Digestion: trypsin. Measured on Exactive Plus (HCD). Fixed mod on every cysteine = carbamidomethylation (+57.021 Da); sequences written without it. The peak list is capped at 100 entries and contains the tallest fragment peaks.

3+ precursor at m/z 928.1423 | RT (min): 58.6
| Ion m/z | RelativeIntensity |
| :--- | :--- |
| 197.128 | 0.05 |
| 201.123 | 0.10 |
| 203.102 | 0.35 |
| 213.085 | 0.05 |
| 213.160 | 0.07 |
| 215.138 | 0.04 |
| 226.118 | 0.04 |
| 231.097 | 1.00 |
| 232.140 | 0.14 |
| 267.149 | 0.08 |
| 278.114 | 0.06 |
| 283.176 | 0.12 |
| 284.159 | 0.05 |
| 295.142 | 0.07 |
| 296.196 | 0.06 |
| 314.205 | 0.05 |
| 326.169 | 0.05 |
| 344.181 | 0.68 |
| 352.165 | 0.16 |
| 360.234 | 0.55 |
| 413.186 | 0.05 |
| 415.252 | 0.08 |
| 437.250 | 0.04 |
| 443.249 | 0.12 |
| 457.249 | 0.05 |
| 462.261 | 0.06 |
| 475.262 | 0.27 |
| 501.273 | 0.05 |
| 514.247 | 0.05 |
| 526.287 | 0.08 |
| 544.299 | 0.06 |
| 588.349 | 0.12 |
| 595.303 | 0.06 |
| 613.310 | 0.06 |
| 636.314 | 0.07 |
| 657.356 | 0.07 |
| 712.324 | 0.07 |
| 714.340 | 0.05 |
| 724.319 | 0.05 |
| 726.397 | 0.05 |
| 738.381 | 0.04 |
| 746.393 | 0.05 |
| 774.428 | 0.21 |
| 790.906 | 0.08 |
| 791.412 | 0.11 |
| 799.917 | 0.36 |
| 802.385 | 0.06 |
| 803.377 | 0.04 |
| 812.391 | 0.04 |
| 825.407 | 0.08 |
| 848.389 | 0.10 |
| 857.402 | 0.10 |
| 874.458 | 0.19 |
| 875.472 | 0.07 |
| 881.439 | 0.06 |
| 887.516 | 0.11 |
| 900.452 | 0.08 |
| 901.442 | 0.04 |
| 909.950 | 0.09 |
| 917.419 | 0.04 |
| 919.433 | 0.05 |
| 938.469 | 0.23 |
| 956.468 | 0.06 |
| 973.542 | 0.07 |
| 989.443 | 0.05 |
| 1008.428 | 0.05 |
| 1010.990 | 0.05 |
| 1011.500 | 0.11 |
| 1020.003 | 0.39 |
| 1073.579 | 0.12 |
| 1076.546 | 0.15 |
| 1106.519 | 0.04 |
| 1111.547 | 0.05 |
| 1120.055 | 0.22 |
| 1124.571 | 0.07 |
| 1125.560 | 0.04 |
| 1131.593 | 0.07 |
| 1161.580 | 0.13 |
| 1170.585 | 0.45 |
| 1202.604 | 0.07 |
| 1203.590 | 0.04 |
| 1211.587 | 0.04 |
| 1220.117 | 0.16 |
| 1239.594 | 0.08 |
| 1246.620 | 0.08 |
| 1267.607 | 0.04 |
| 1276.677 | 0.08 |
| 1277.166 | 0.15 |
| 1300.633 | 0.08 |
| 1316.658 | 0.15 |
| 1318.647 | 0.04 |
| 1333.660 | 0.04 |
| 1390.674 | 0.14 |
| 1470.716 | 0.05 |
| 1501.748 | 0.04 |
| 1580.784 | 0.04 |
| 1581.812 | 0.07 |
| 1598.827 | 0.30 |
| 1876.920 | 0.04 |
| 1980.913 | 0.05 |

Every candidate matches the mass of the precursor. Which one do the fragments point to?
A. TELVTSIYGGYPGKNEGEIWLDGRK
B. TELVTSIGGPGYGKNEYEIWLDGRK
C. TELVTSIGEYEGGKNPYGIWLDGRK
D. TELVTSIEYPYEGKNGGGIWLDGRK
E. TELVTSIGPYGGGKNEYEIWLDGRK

Result: A, TELVTSIYGGYPGKNEGEIWLDGRK. The counts of b and y ions that match are 27 for A, 16 for B, 16 for C, 18 for D and 16 for E.

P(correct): 0.99
Peak labels:
201.12  int(VT)
203.10  a2
213.09  b2-H2O
213.16  int(LV)
231.10  b2
278.11  int(YGG)
283.18  int(PGK)
296.20  int(LVT-H2O)
314.21  int(LVT)
326.17  b3-H2O
344.18  b3
360.23  y3
415.25  a4
443.25  b4
457.25  y4-H2O
475.26  y4
526.29  b5-H2O
544.30  b5
588.35  y5
613.31  b6-H2O
726.40  b7-H2O
774.43  y6
790.91  b15 2+
791.41  y14-NH3 2+
799.92  y14 2+
881.44  y15 2+
887.52  y7
901.44  y16-NH3 2+
909.95  y16 2+
938.47  y17 2+
1010.99  y18-H2O 2+
1011.50  y18-NH3 2+
1020.00  y18 2+
1073.58  y9
1076.55  y19 2+
1111.55  y20-NH3 2+
1120.06  y20 2+
1161.58  y21-H2O 2+
1170.59  y21 2+
1202.60  y10
1203.59  b22-NH3 2+
1211.59  y22-NH3 2+
1220.12  y22 2+
1276.68  y23 2+
1316.66  y11
1318.65  b24 2+
1501.75  y13
1580.78  b15
1581.81  y14-NH3
1598.83  y14